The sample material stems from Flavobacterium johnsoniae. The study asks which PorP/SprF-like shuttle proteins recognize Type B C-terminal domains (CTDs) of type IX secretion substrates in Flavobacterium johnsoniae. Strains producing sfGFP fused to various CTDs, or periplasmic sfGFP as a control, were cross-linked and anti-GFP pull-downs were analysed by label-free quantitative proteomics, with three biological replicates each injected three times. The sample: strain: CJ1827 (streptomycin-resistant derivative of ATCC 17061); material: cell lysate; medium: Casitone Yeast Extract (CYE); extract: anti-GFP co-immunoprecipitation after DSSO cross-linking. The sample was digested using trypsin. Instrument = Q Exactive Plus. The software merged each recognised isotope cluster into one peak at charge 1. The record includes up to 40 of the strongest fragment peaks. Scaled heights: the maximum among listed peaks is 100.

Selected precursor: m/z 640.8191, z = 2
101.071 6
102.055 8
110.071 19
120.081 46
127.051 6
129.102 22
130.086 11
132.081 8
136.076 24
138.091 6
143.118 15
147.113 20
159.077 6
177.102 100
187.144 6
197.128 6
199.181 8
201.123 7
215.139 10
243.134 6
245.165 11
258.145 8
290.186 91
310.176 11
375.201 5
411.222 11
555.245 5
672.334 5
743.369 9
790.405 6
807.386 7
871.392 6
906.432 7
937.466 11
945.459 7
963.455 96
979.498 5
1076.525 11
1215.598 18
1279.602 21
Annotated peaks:
y1 +K	147.113
y2 +Y	310.176
y3 +T	411.222
y5 +NF	672.334
y6 +A	743.369
y7 +Y	906.432
y8 +G	963.455
b3 +[+57.0215]-FIG	375.201
y1-18	129.102
y1-17	130.086
a1	177.102
a2	290.186
imm F	120.081
imm Y	136.076
Plausible peptides:
1. [+57.0215]-FIGYANFTYK	favoured, 70%
2. other	outside chance, 30%